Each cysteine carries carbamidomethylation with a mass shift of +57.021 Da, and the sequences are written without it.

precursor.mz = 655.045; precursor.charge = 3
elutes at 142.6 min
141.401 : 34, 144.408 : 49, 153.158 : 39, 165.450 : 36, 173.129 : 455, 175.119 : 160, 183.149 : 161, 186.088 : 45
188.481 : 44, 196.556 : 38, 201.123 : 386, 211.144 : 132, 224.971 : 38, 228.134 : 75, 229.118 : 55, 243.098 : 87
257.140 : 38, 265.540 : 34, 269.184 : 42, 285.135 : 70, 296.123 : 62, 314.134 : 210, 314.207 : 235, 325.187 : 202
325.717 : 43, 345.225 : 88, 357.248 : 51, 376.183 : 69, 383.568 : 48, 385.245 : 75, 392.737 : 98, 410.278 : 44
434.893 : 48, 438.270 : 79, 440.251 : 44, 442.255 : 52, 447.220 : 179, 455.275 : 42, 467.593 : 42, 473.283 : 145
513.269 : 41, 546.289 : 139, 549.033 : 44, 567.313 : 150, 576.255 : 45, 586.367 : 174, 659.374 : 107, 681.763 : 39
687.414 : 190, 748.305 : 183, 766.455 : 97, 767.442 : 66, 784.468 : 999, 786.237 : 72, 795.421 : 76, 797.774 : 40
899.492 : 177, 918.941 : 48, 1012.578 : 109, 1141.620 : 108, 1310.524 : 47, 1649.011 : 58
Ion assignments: 175.119 y1, 345.225 y3, 473.283 y4, 586.367 y5, 687.414 y6, 784.468 y7, 392.737 y7++, 899.492 y8, 1012.578 y9, 1141.620 y10, 201.123 b2, 314.207 b3, 385.245 b4, 455.275 y4-H2O, 766.455 y7-H2O, 767.442 y7-NH3, 173.129 a2, 357.248 a4, 183.149 int. PL-CO, 211.144 int. PL, 228.134 int. LN, 229.118 int. ID, 296.123 int. DPT-H2O, 314.134 int. DPT, 325.187 int. PLN, 438.270 int. PLNL, 440.251 int. PTIQ, 567.313 int. PLNLE
Candidate peptides:
1) SLLAPLNLEIDPTIQAVR: very high
Modified residues: none
Calculated mass: 1962.1150 Da
Share of listed intensity explained: 70%
Bond coverage: 12 of 17
Measured neutral mass: 1962.113 Da
Stretches of unproven order: S1-L2, P5-L8, A16-V17
Further peaks fit a co-eluting peptide: HFSGFGDISTNAAIVANDK, 3+, precursor 655.32. Ions: 285.135 b2, 376.183 y3, 447.220 y4, 546.289 y5, 576.255 b5, 659.374 y6, 748.305 b7

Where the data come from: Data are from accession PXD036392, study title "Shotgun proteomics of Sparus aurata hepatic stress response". Species of origin: Sparus aurata. Sample details: material: liver; trial: overcrowding; time: 54 days. Proteins were subjected to digestion with trypsin. Instrument: Q Exactive.